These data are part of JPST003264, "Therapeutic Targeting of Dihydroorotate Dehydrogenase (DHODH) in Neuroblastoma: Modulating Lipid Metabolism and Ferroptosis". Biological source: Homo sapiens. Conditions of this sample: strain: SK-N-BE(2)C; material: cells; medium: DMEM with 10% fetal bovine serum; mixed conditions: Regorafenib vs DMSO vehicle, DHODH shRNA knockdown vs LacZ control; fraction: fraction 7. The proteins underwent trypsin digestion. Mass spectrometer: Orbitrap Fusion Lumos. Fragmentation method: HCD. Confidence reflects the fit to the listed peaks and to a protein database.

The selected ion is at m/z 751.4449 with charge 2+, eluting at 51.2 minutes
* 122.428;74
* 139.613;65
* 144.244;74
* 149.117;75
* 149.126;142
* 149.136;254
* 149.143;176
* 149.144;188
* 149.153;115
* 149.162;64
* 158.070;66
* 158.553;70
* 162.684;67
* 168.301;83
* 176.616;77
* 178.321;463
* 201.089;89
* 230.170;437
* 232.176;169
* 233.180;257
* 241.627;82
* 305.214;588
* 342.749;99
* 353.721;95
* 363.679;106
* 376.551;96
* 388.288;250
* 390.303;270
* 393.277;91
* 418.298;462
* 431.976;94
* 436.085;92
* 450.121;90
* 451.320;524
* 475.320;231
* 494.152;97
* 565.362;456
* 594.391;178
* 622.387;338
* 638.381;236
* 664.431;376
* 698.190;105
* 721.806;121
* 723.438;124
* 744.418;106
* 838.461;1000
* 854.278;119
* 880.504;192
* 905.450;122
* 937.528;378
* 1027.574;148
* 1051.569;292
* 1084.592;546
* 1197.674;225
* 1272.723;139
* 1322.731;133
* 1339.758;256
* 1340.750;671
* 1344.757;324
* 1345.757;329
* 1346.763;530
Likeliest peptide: (tmtpro)-LGFTDVNK(tmtpro) (near certain, 99%)
Mods: a TMTpro tag on the N-terminus and a TMTpro tag on K8
Molecular formula: C56[13C]14H114N12[15N]4O19
Intensity explained: 44%
Bonds covered: 7 of 7
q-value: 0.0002
Source protein: Transmembrane 9 superfamily member 4 (TM9SF4, Q92544)
Protein's organism: Homo sapiens
Neutral mass: 1500.875 Da
Order taken from the database: none
Labelled peaks: 451.320 -> y(1); 565.362 -> y(2); 664.431 -> y(3); 880.504 -> y(5); 1027.574 -> y(6); 1084.592 -> y(7); 418.298 -> b(1); 475.320 -> b(2); 622.387 -> b(3); 723.438 -> b(4); 838.461 -> b(5); 937.528 -> b(6); 1051.569 -> b(7); 390.303 -> a(1); 594.391 -> a(3); 305.214 -> tag ion